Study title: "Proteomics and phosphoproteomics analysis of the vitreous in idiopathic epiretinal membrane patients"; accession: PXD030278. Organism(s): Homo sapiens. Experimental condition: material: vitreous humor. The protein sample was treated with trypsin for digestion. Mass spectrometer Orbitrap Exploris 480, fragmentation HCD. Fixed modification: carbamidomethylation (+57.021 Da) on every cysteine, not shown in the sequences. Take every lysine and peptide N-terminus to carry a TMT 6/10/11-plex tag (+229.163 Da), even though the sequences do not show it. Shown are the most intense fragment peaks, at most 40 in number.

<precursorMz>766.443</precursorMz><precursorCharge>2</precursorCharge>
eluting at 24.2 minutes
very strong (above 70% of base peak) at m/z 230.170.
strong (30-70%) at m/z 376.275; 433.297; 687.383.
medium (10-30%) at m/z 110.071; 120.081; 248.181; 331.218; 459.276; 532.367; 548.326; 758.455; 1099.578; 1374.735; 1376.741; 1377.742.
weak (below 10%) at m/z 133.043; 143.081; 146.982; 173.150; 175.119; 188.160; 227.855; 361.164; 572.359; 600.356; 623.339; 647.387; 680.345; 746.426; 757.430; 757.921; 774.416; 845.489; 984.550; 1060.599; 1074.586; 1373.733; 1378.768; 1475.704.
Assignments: 230.170 cleaved tag; 331.218 b1; 376.275 y1; 433.297 y2; 459.276 b2; 548.326 y3; 572.359 b3; 687.383 b4; 746.426 a5; 757.430 prec-H2O++; 757.921 prec-NH3++; 758.455 y5; 774.416 b5; 845.489 y6; 984.550 b7; 1099.578 b8
Interpretation: TQIDSPLN[Deamidated]GK
Probability: 0.99
Monoisotopic mass: 1530.8659 Da
Backbone bonds with an ion: 8 of 9
Taxon: Homo sapiens
Measured neutral mass: 1530.871 Da